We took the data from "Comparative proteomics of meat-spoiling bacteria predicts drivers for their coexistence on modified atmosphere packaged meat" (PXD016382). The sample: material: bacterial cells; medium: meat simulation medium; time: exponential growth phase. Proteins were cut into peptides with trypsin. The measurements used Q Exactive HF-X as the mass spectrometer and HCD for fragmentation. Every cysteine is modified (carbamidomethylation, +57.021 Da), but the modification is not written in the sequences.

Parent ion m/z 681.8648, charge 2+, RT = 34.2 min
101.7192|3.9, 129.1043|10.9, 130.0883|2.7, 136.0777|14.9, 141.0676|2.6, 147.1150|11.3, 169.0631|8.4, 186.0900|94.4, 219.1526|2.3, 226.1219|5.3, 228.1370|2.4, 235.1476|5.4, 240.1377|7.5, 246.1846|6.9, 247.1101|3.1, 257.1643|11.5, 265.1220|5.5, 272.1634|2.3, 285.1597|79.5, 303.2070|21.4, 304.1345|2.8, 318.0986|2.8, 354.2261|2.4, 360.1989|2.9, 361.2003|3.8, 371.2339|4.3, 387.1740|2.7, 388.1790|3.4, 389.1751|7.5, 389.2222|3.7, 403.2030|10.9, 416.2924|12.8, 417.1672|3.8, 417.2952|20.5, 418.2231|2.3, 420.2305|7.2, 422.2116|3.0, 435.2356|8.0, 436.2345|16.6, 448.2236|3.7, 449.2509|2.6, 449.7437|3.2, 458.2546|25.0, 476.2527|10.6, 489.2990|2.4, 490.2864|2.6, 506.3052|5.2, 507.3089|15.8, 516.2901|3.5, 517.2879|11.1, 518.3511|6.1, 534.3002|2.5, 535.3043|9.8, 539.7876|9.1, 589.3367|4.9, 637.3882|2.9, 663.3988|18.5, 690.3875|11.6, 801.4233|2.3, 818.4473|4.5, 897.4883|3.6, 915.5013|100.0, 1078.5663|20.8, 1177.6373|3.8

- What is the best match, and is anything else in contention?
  {"ANVYPQTLSGGQK": "99%"}

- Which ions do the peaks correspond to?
  129.1043 = y1-H2O | 130.0883 = y1-NH3 | 136.0777 = immonium Y | 147.1150 = y1 | 169.0631 = b2-NH3 | 186.0900 = b2 | 226.1219 = internal-PQ | 257.1643 = a3 | 285.1597 = b3 | 360.1989 = internal-VYP | 389.2222 = y4 | 420.2305 = a4 | 448.2236 = b4 | 449.2509 = y9-H2O++ | 449.7437 = y9-NH3++ | 458.2546 = y9++ | 476.2527 = y5 | 539.7876 = y10++ | 589.3367 = y6 | 690.3875 = y7 | 801.4233 = y8-NH3 | 818.4473 = y8 | 897.4883 = y9-H2O | 915.5013 = y9 | 1078.5663 = y10 | 1177.6373 = y11

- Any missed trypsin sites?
  No.